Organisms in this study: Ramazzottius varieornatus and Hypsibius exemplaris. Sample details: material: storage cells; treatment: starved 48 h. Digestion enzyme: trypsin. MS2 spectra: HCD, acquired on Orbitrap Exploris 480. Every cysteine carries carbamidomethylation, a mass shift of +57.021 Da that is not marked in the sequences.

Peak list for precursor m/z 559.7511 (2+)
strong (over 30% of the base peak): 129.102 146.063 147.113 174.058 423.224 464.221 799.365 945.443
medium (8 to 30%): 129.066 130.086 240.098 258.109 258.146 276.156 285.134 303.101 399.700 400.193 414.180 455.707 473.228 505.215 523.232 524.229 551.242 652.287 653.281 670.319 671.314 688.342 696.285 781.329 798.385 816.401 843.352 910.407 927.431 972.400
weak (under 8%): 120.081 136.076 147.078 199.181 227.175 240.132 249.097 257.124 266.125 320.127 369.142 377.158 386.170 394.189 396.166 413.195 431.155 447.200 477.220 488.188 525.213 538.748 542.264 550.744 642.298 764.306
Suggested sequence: (+42.01)-MEQQHFEK 99%
Mods: acetylation on the N-terminus; Elemental formula: C48H71N13O16S; Mass error: +1.3 ppm; Cleavages seen: 6 of 7; Order not fixed by the main ion series: Q4-H5
Assigned peaks: 146.063 (a1+); 945.443 (y7+); 174.058 (b1+); 147.113 (y1+); 464.221 (y7-H2O++); 423.224 (y3+); 129.102 (y1-H2O+); 816.401 (y6+); 240.098 (EQ-H2O internal); 671.314 (y5-NH3+); 130.086 (y1-NH3+); 927.431 (y7-H2O+); 688.342 (y5+); 258.109 (EQ internal); 696.285 (b5+); 276.156 (y2+); 258.146 (y2-H2O+); 473.228 (y7++); 303.101 (b2+); 285.134 (HF internal); 400.193 (y6-NH3++); 843.352 (b6+); 798.385 (y6-H2O+); 414.180 (HFE internal); 551.242 (precursor-NH3++); 399.700 (y6-H2O++); 257.124 (QQ internal); 396.166 (HFE-H2O internal); 120.081 (imm(F)); 386.170 (EQQ internal); 266.125 (QH internal); 550.744 (precursor-H2O++); 413.195 (QHF internal); 431.155 (b3+)